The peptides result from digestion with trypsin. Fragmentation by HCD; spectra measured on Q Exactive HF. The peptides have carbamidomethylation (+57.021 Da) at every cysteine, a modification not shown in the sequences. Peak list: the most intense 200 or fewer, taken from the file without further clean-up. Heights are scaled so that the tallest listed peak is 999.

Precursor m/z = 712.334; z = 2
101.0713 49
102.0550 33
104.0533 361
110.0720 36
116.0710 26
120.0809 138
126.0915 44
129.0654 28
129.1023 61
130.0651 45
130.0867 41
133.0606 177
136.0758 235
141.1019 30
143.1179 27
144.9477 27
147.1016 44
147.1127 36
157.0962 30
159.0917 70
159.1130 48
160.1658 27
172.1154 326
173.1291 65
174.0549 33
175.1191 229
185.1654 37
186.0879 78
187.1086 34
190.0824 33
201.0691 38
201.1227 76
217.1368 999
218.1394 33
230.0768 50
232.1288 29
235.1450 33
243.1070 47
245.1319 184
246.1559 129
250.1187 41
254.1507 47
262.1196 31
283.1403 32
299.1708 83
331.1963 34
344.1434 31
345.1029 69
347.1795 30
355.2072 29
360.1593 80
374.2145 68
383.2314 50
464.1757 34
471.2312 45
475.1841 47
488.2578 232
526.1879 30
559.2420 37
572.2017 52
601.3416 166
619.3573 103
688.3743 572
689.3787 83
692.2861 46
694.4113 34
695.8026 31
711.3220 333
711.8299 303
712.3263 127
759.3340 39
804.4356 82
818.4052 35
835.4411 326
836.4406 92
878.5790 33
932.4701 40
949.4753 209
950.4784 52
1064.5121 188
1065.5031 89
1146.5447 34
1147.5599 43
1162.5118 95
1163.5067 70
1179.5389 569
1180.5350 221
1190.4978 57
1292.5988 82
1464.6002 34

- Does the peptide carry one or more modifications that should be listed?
  No, nothing to report.

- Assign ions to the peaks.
  175.1191 y1 +R; 246.1559 y2 +A; 374.2145 y3 +Q; 488.2578 y4 +N; 601.3416 y5 +L; 688.3743 y6 +S; 835.4411 y7 +F; 1064.5121 y9 +DN; 1179.5389 y10 +D; 245.1319 b2 +ML; 360.1593 b3 +D; 475.1841 b4 +D; 471.2312 y4-NH3; 1162.5118 y10-NH3; 572.2017 b5-NH3; 217.1368 a2; 173.1291 internal SL-CO; 201.1227 internal SL; 230.0768 internal DN; 243.1070 internal NQ; 262.1196 internal NF; 344.1434 internal LDD; 345.1029 internal DDN; 464.1757 internal DNFS; 101.0713 imm Q; 104.0533 imm M; 120.0809 imm F; 218.1394 a2 iso1; 689.3787 y6 iso1; 836.4406 y7 iso1; 1163.5067 y10-NH3 iso1; 1180.5350 y10 iso1

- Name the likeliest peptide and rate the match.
  MLDDNFSLNQAR
Probability: 0.99

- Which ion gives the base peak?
  The ion at m/z 217.1368 is a2, corresponding to the first 2 residues (ML), charge 1+, minus CO.

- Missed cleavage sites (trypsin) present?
  There are none.